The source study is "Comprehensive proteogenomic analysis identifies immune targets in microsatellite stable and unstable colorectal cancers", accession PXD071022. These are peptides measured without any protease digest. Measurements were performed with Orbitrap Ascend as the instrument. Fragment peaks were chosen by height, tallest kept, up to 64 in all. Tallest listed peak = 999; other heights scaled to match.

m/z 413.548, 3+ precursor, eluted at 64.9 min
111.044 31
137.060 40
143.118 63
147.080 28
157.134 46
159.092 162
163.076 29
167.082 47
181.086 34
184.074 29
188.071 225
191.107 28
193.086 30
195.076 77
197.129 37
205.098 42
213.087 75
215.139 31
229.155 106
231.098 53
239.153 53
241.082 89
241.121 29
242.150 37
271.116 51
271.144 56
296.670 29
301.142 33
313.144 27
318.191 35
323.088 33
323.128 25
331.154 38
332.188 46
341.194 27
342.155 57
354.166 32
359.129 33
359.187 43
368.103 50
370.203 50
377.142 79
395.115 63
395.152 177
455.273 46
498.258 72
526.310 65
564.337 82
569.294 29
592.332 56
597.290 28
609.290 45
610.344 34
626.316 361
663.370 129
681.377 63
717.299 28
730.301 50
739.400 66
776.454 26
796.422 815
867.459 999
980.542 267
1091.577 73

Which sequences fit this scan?
EELAGLQRHW
Confidence: 99%

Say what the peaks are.
867.459: y7 | 796.422: y6 | 626.316: y4 | 980.542: y8 | 159.092: W immonium | 241.082: b2-H2O | 1091.577: y9-H2O | 498.258: y3 | 739.400: y5 | 342.155: y2 | 231.098: a2 | 370.203: y5++ | 455.273: GLQR internal | 609.290: y4-NH3 | 205.098: y1 | 242.150: LQ internal | 354.166: b3-H2O | 241.121: y3-NH3++

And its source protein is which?
CAP-Gly domain-containing linker protein 2 (CLIP2, Q9UDT6), residues 694 to 703.